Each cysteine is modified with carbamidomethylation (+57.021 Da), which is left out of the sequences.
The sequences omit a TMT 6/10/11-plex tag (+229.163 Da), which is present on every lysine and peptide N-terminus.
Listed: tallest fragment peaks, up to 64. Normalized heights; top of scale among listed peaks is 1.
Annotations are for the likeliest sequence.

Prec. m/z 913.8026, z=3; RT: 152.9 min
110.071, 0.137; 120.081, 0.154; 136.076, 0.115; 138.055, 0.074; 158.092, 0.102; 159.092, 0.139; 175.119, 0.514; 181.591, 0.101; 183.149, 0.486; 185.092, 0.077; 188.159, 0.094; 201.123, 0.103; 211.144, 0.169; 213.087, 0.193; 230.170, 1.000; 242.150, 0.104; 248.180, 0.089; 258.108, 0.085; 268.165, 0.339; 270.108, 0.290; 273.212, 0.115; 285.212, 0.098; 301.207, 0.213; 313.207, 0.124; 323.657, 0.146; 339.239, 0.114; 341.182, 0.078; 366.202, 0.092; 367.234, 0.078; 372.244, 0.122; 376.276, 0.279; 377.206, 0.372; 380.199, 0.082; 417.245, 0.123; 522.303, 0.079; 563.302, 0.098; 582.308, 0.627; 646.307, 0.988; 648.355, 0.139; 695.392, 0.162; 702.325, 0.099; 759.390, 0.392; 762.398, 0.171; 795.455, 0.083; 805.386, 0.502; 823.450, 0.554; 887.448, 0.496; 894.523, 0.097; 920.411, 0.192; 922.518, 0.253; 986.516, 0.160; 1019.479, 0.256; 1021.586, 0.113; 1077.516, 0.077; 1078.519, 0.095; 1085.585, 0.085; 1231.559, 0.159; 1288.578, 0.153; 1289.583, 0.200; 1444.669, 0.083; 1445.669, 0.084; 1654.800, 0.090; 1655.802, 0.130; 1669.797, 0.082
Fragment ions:
y1 +R 175.119
y3 +LE 417.245
y6 +MQE 805.386
y7 +D 920.411
y8 +V 1019.479
y10 +PD 1231.559
y11 +G 1288.578
y13 +GV 1444.669
y15 +PI 1654.800
b1 +M(ox) 377.206
b4 +PGD 646.307
b5 +I 759.390
b6 +Q 887.448
b7 +V 986.516
b8 +V 1085.585
y1-NH3 158.092
b4-CH4SO 582.308
b5-CH4SO 695.392
b6-CH4SO 823.450
b7-CH4SO 922.518
b8-CH4SO 1021.586
int PIG 268.165
int PGD 270.108
int VPIG 367.234
tag ion 230.170
y11 13C 1289.583
y13 13C 1445.669
y15 13C 1655.802
Best hit: M(ox)PGDIQVVPIGVGPDVDMQELER (high)
Modifications: oxidation on M1; Intensity explained: 65%; Bond coverage: 14 of 22; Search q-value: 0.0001; Observed mass: 2738.386 Da; Order not shown by the fragments: P2-D4, P9-I10, G11-V12, P14-D15, M18-E20, L21-E22

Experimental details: The sample was sourced from Sus scrofa domesticus. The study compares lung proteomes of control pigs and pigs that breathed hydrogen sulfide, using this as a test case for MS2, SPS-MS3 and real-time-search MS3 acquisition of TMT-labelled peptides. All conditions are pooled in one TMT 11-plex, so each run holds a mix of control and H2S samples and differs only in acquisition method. The sample: material: lung tissue; tmt mix: control and hydrogen sulfide inhalation lung samples; fraction: fraction 4. The proteins had been digested by trypsin. Precursors were fragmented using HCD; instrument: Orbitrap Fusion Lumos.